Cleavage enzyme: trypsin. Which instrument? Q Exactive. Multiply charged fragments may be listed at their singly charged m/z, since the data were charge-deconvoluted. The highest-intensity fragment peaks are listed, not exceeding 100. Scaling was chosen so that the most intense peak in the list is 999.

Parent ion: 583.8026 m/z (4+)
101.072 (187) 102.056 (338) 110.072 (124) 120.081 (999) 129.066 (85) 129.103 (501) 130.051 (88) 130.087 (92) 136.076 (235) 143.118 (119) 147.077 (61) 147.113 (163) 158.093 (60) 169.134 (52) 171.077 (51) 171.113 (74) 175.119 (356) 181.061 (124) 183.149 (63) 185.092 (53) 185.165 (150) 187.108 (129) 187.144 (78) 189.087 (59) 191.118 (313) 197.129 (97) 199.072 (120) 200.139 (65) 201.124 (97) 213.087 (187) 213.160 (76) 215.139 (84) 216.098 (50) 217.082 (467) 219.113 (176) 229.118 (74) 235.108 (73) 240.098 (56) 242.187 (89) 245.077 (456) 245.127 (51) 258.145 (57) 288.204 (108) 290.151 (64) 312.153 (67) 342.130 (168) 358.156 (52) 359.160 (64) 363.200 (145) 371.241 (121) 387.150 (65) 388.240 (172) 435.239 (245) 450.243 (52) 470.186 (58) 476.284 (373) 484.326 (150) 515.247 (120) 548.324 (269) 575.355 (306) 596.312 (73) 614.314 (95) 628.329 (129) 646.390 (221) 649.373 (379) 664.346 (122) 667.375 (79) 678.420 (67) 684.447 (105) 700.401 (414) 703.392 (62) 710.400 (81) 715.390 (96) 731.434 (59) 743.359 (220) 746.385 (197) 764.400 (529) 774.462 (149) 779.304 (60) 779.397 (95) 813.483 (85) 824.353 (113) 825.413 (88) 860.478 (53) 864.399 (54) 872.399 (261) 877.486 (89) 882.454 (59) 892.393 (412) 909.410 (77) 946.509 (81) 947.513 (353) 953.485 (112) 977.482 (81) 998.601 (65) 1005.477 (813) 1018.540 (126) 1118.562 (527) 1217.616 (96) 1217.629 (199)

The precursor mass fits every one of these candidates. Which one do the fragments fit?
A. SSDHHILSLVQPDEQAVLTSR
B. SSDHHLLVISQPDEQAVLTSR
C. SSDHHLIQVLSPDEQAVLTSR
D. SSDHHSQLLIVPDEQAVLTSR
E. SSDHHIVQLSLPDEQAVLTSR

D - SSDHHSQLLIVPDEQAVLTSR. Count the b and y ions that match: 7 for A, 7 for B, 7 for C, 10 for D and 7 for E.

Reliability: 0.99
Peaks accounted for: 1005.477 b(9); 1118.562 b(10); 892.393 b(8); 476.284 y(4); 175.119 y(1); 102.056 immonium E; 575.355 y(5); 646.390 y(6); 1217.629 b(11); 101.072 immonium Q; 342.130 internal PDE; 363.200 y(3); 110.072 immonium H; 977.482 a(9); 312.153 internal VPD; 147.077 a(2); 158.093 y(1)-NH3; 779.304 b(7); 470.186 internal PDEQ; 864.399 a(8); 245.127 y(2)-NH3